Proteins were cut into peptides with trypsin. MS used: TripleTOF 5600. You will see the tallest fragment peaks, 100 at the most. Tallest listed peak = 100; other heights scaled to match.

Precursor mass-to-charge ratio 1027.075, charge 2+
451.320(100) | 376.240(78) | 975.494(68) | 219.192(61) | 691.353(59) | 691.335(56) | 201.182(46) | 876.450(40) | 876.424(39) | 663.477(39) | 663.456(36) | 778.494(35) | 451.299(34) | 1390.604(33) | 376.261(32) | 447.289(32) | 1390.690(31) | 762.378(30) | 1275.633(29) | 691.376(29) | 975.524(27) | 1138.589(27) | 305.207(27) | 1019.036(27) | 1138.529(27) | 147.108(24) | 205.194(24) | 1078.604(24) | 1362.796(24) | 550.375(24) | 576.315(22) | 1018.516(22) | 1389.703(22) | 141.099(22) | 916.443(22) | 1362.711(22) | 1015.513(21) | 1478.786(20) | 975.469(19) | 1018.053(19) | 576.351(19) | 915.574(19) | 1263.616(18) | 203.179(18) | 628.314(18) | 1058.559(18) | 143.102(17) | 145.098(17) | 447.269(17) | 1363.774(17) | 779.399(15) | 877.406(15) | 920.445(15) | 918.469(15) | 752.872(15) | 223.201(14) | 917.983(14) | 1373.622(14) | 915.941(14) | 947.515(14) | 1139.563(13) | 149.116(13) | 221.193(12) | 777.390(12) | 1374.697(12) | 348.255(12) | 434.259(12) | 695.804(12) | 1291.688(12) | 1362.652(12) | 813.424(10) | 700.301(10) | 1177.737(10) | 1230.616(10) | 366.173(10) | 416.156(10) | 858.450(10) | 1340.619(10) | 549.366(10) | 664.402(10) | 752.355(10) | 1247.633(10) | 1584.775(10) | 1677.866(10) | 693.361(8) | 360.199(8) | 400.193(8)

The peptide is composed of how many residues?
Residues: 13.

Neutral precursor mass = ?
It comes to 2052.135 Da, via (m/z − 1.00728) × 2.

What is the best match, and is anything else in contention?
(+304.21)-AAEDANVYHDLVK(+304.21), almost certain

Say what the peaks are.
{"451.320": "y1 +K(+304.21)", "663.477": "y3 +LV", "778.494": "y4 +D", "915.574": "y5 +H", "1078.604": "y6 +Y", "1677.866": "y12", "447.289": "b2 +(+304.21)-AA", "691.353": "b4 +ED", "876.424": "b6 +AN", "975.494": "b7 +V", "1138.589": "b8 +Y", "1275.633": "b9 +H", "1373.622": "b10-NH3", "1584.775": "b12-H2O", "348.255": "a1", "947.515": "a7", "1247.633": "a9", "1018.053": "precursor-H2O++", "416.156": "internal-YHD"}

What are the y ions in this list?
y1, y3, y4, y5, y6 and y12.

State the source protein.
Clathrin heavy chain (Ahy_A07g031850, A0A445C5B9), residues 1157 to 1169; number of other genes with the same peptide: 1.

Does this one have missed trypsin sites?
The peptide contains none.